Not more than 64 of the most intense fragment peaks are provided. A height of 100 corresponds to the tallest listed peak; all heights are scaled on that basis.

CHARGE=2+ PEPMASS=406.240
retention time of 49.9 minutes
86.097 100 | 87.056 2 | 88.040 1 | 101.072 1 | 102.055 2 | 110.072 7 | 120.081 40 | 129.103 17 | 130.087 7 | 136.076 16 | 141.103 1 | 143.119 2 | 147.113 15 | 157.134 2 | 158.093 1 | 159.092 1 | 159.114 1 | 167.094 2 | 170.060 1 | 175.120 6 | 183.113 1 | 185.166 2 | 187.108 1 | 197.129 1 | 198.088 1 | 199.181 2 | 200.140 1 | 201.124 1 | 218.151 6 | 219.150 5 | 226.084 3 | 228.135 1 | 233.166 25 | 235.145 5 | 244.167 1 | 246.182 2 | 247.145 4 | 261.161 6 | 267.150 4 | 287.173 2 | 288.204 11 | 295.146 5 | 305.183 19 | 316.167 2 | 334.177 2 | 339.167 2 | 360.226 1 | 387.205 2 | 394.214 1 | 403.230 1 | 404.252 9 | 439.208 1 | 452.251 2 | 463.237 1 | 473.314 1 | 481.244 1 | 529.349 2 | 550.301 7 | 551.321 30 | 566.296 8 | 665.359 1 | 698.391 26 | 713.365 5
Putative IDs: {"IFFVSAK": 0.90}
Modified residues: none | Bond coverage: 6 of 6 | Neutral mass: 810.465 Da
Annotated peaks:
y1	147.113
y2	218.151
y3	305.183
y4	404.252
y5	551.321
y6	698.391
b2	261.161
y1-H2O	129.103
y1-NH3	130.087
y2-H2O	200.140
y2-NH3	201.124
y3-H2O	287.173
a2	233.166
VS-CO internal	159.114
VS internal	187.108
FV-CO internal	219.150
FV internal	247.145
FF-CO internal	267.150
FF internal	295.146
FVS-H2O internal	316.167
FVS internal	334.177
FFV internal	394.214
FFVS internal	481.244
imm. L/I	86.097
imm. F	120.081
Likely also present: (pyro)-QNILVGGK (2+, m/z 406.24): b2 226.084, b3 339.167, y4 360.226, b4 452.251, y5 473.314

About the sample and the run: The biological source of the sample is Homo sapiens. Recorded for this sample: strain: HSkMC; material: skeletal muscle cells; genotype: overexpression of Flag-tagged cFeimin; treatment: adenoviral infection; bait Flag-cFeimin; time: 48 h differentiation; extract: anti-Flag (DYKDDDK) agarose pull-down; fraction: gel region 50-75 kDa. The peptides result from digestion with trypsin. Instrument used: Orbitrap Fusion. Fragmentation used: HCD.